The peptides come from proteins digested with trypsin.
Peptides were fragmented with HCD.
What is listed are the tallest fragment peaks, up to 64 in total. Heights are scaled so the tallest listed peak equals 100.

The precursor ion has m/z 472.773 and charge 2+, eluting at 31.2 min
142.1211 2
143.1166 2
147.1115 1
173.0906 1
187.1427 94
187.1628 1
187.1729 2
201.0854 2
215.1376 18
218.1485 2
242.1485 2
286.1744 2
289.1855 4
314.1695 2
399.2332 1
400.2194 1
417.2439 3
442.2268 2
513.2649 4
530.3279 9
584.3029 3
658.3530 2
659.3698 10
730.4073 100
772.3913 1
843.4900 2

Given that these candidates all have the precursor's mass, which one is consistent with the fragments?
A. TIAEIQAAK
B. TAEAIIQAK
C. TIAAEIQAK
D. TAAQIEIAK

A = TIAEIQAAK.

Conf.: high
Annotated peaks:
| m/z | ion |
|---|---|
| 147.1115 | y1 |
| 218.1485 | y2 |
| 289.1855 | y3 |
| 417.2439 | y4 |
| 530.3279 | y5 |
| 659.3698 | y6 |
| 730.4073 | y7 |
| 843.4900 | y8 |
| 215.1376 | b2 |
| 286.1744 | b3 |
| 399.2332 | y4-H2O |
| 400.2194 | y4-NH3 |
| 187.1427 | a2 |
| 173.0906 | internal AE-CO |
| 201.0854 | internal AE |
| 242.1485 | internal IQ |
| 314.1695 | internal IAE |
| 442.2268 | internal AEIQ |